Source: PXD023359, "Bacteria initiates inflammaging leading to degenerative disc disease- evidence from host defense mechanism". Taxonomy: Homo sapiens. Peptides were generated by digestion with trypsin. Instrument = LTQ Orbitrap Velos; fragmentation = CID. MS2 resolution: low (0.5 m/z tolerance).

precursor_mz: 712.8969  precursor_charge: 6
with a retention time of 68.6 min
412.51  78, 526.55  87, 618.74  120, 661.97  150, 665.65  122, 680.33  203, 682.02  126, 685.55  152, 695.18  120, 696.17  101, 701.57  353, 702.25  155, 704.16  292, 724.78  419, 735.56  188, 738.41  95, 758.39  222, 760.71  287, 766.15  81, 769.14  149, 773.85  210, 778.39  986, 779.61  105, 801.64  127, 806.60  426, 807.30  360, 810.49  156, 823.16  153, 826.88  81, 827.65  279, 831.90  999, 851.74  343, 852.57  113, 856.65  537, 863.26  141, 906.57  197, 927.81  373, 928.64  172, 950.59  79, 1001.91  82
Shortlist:
1. LLSHC[+71.0371]LLVTLAAHLPAEFTPAVHASLDKFLASVSTVLTSK | 0.35
Explained peaks: 526.55 [b9(2+)], 724.78 [y21(3+)], 735.56 [y7], 738.41 [b6], 758.39 [y22(3+)], 807.30 [y23(3+)], 827.65 [b15(2+)], 863.26 [b16(2+)], 927.81 [b17(2+)], 950.59 [b8]